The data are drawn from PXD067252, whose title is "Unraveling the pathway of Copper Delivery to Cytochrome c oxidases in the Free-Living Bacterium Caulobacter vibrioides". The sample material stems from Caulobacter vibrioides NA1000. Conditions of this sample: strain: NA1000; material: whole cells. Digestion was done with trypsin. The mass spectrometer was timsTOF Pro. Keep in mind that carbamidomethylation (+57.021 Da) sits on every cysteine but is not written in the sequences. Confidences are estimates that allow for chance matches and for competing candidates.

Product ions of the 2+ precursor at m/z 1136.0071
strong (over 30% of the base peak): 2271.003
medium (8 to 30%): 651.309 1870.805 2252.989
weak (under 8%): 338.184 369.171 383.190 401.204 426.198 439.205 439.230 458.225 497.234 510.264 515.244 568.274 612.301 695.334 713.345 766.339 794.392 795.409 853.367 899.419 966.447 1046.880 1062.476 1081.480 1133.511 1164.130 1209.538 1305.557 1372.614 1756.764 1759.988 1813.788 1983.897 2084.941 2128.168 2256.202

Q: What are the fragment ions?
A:
mz,ion
338.184,y2
383.190,b4-H2O
401.204,b4
439.230,y3
458.225,b5
497.234,b6-H2O
515.244,b6
612.301,b7
651.309,y5
695.334,b8-H2O
713.345,b8
766.339,y6
853.367,y7
899.419,b10
966.447,y8
1062.476,b11
1081.480,y9
1133.511,b12
1209.538,y11
1305.557,b14
1372.614,y12
1756.764,y16
1813.788,y17
1870.805,y18
1983.897,y19
2084.941,y20
2271.003,precursor

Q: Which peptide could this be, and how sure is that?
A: {"DATLGGPTGEYAGDLSDPDTYR": 0.99}

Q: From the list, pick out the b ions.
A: b4, b5, b6, b7, b8, b10, b11, b12 and b14.